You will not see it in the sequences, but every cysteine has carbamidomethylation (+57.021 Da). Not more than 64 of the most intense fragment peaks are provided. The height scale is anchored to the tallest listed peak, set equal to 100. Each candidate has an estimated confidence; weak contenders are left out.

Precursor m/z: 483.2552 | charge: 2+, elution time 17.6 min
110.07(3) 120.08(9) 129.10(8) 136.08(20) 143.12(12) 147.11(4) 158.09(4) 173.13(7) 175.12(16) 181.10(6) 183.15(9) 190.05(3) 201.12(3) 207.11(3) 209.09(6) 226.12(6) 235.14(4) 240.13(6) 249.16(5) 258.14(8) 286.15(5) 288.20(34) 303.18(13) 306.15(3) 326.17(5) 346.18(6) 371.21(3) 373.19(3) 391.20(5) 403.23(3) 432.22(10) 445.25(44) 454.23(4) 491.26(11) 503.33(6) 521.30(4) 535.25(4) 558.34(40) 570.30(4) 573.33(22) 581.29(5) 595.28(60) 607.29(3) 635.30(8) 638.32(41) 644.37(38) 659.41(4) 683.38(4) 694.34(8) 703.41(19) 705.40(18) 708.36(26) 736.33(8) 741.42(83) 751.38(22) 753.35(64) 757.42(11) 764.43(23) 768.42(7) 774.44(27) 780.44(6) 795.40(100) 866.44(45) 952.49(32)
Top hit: GLSLYEQR
Assignment confidence: very strong, 99%
Lower-ranked matches: none close
Mods: none
Error: -2.0 ppm
Bond coverage: 6 of 7
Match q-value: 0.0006
Source protein: W2 domain-containing protein (PPAR00522_LOCUS9897, A0A7S0YJE4)
Annotated peaks: 795.40: y6; 595.28: y4; 708.36: y5; 136.08: Y immonium; 175.12: y1; 303.18: y2; 143.12: a2; 432.22: y3; 258.14: b3; 240.13: b3-H2O; 286.15: y2-NH3; 158.09: y1-NH3

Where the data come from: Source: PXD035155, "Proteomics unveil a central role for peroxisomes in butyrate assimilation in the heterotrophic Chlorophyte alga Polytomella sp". Sample from Polytomella sp. SAG 198.80. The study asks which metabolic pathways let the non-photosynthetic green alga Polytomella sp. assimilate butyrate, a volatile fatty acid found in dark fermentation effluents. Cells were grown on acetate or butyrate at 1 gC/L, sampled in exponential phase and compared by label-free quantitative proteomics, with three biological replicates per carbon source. The sample: strain: SAG 198.80; material: cells; medium: HBP medium with butyrate (1 gC/L); time: exponential growth phase. Enzyme: trypsin. The experiment used Q Exactive HF as its mass spectrometer.